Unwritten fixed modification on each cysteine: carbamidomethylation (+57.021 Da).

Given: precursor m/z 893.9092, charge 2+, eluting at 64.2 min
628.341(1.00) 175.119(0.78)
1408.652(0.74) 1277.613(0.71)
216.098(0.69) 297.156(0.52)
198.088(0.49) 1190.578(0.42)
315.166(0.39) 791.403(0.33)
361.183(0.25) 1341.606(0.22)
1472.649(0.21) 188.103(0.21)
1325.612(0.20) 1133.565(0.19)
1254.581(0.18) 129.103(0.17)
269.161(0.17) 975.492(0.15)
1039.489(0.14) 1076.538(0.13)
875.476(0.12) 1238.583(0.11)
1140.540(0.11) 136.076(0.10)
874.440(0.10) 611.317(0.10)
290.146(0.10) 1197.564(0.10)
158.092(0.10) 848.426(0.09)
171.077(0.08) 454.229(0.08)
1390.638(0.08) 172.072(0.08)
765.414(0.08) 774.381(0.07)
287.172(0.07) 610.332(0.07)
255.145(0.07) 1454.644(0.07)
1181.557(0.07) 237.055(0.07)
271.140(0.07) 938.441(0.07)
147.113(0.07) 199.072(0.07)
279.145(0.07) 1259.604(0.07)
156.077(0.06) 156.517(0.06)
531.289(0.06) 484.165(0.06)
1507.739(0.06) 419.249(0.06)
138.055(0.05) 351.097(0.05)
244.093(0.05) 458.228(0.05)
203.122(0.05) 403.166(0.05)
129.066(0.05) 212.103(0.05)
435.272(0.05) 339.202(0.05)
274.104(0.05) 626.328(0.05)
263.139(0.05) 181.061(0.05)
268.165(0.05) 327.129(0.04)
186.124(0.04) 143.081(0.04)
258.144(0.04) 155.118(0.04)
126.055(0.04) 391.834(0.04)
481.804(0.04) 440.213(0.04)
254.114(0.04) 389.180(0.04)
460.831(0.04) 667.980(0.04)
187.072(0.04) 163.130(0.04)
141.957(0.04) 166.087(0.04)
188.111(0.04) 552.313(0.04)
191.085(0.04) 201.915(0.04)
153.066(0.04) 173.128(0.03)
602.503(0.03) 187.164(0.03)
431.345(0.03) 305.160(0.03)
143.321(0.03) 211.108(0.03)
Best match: NTVMSGGTTM[+15.9949]YPGIADR - 99%
Modified residues: oxidation on M10
Elemental formula: C73H119N21O27S2
Calculated monoisotopic mass: 1785.8026 Da
Mass error: +0.7 ppm
Matched intensity: 71%
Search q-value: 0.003
Cleavage: one end was not made by the enzyme
Order not fixed by the main ion series: N1-T2, G13-I14
Annotation: 628.341 y6, 175.119 y1, 1408.652 y14-CH4SO, 1277.613 y13-CH4SO, 216.098 b2, 297.156 b3-H2O, 198.088 b2-H2O, 1190.578 y12-CH4SO, 315.166 b3, 791.403 y7, 361.183 y3, 1341.606 y13, 1472.649 y14, 188.103 a2, 1133.565 y11-CH4SO, 1254.581 y12, 975.492 y9-CH4SO, 1039.489 y9, 1076.538 y10-CH4SO, 1140.540 y10, 136.076 immonium Y, 874.440 y8-CH4SO, 611.317 y6-NH3, 290.146 y2, 1197.564 y11, 158.092 y1-NH3, 454.229 internal-PGIAD, 774.381 y7-NH3, 287.172 a3, 610.332 y6-H2O, 1454.644 y14-H2O, 938.441 y8, 199.072 b2-NH3, 531.289 y5, 339.202 internal-PGIA, 268.165 internal-PGI, 187.072 internal-AD

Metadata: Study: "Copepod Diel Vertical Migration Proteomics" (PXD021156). Sample conditions: organism: Pleuromamma xiphias; material: whole body (single copepod); setting: open ocean, subtropical Atlantic, plankton tow. The protein sample was treated with trypsin for digestion. Fragmentation by HCD; spectra measured on Q Exactive.